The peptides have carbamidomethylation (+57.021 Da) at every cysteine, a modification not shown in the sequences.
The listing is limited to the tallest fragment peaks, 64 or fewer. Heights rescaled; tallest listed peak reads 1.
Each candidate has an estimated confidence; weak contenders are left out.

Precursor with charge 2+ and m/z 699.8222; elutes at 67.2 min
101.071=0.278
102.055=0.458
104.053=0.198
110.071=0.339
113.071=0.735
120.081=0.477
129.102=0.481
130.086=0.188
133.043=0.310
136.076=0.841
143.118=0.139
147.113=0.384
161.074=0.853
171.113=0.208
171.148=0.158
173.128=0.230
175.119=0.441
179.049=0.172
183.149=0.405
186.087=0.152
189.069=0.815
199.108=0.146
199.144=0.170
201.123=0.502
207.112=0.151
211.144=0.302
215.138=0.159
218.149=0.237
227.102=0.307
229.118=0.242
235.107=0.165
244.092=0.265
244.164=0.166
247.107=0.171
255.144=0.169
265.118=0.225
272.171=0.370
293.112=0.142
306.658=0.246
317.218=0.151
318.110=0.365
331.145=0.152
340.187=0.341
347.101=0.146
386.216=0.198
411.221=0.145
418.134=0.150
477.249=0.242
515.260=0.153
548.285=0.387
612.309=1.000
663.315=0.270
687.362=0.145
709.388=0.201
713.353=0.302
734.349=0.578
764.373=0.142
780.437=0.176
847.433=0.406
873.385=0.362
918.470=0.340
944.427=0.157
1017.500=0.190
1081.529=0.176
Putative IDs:
  GMEYALADACVAK (0.99)
PTMs: only the fixed ones; Calculated monoisotopic mass: 1397.6319 Da; Precursor error: -1.5 ppm; Explained intensity: 44%; Bonds covered: 11 of 12; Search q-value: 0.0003
Assigned peaks: 147.113 = y1, 218.149 = y2, 317.218 = y3, 477.249 = y4, 548.285 = y5, 663.315 = y6, 734.349 = y7, 847.433 = y8, 918.470 = y9, 1081.529 = y10, 189.069 = b2, 318.110 = b3, 129.102 = y1-H2O, 130.086 = y1-NH3, 201.123 = y2-NH3, 161.074 = a2, 331.145 = ACV internal, 347.101 = DAC internal, 102.055 = immonium E, 104.053 = immonium M, 133.043 = immonium C(cam), 136.076 = immonium Y

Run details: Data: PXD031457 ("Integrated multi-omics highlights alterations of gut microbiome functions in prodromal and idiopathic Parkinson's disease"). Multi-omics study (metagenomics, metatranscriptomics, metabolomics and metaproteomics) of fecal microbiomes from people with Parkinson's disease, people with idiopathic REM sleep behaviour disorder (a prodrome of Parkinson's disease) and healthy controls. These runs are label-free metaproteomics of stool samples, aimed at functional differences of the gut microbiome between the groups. Conditions of this sample: organism: human gut metagenome; material: feces. Peptides were generated by digestion with trypsin. Recorded on Q Exactive HF.